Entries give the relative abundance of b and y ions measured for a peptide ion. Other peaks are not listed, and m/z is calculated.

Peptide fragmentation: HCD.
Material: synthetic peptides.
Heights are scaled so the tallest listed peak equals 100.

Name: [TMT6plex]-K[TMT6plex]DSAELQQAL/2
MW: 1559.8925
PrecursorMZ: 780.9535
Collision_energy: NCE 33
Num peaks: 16
132.102 5 y1
203.139 3 y2
331.198 4 y3
459.256 1 y4
495.287 27 b5^2
551.829 27 b6^2
587.428 2 b1
615.858 79 b7^2
679.888 100 b8^2
702.455 8 b2
715.406 63 b9^2
789.487 2 b3
860.524 3 b4
989.567 12 b5
1102.651 12 b6
1230.709 13 b7

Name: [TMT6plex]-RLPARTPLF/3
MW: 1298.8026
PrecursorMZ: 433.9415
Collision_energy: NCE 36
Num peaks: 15
166.086 100 y1
193.639 97 b1^2
250.181 10 b2^2
279.170 10 y2
334.226 10 b4^2
376.223 10 y3
386.271 17 b1
412.277 17 b5^2
511.327 17 b7^2
567.869 7 b8^2
633.372 7 y5
667.445 10 b4
704.409 10 y6
801.462 59 y7
914.546 17 y8

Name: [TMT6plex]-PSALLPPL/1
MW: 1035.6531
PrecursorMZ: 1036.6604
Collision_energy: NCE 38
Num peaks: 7
229.155 15 y2
326.207 13 y3
414.255 14 b2
439.292 1 y4
485.292 76 b3
598.376 100 b4
711.460 30 b5

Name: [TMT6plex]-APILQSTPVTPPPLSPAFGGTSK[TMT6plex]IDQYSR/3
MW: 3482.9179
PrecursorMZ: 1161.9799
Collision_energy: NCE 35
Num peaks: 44
175.119 6 y1
262.151 2 y2
301.207 29 b1
398.260 4 b2
425.214 2 y3
511.344 30 b3
553.273 38 y4
569.825 1 y7^2
613.341 2 y8^2
624.428 33 b4
663.864 1 y9^2
668.300 4 y5
692.375 2 y10^2
720.886 4 y11^2
752.487 33 b5
781.384 2 y6
794.420 5 y12^2
839.519 27 b6
878.465 27 y14^2
921.981 15 y15^2
940.567 67 b7
978.523 3 y16^2
1027.049 23 y17^2
1037.619 1 b8
1075.576 66 y18^2
1124.102 100 y19^2
1136.688 23 b9
1138.642 2 y7
1174.626 9 y20^2
1225.674 3 y8
1237.735 44 b10
1272.687 9 y22^2
1326.721 2 y9
1366.726 2 y24^2
1383.743 4 y10
1430.756 1 y25^2
1440.764 10 y11
1466.333 2 b25^2
1587.833 5 y12
1592.366 1 y28^2
1658.870 2 y13
1755.923 19 y14
1842.955 5 y15
1956.039 1 y16

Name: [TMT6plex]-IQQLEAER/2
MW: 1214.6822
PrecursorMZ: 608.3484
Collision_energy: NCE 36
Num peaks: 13
175.119 100 y1
304.162 5 y2
343.254 35 b1
375.199 44 y3
471.313 31 b2
504.241 6 y4
599.371 55 b3
617.325 9 y5
712.456 25 b4
745.384 8 y6
841.498 37 b5
873.442 25 y7
912.535 11 b6